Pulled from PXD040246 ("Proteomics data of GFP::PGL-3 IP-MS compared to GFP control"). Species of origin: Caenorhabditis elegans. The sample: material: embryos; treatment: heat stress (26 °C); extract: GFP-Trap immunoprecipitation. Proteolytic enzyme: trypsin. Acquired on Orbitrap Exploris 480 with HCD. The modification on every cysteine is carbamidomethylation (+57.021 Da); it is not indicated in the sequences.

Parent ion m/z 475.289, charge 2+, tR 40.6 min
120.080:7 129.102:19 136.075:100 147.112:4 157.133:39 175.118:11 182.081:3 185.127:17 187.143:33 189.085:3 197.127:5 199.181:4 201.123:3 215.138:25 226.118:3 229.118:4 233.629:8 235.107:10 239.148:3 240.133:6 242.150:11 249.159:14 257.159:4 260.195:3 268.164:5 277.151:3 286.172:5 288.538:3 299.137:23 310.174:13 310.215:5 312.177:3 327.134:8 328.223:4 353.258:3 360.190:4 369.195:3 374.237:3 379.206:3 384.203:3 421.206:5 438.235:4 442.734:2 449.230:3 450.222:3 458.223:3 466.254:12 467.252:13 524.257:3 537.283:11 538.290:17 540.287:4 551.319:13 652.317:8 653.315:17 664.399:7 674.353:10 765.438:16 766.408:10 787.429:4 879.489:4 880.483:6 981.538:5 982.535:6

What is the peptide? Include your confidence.
ALTILQKY
Confidence in the match: 99%

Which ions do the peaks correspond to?
182.081 (y1) | 310.174 (y2) | 438.235 (y3) | 551.319 (y4) | 664.399 (y5) | 765.438 (y6) | 185.127 (b2) | 286.172 (b3) | 421.206 (y3-NH3) | 268.164 (b3-H2O) | 157.133 (a2) | 328.223 (internal LTI) | 136.075 (immonium Y)

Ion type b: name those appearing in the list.
b2 and b3.

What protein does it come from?
Vacuolar protein sorting-associated protein VTA1 homolog (CELE_T23G11.7, O45812), residues 305 to 312.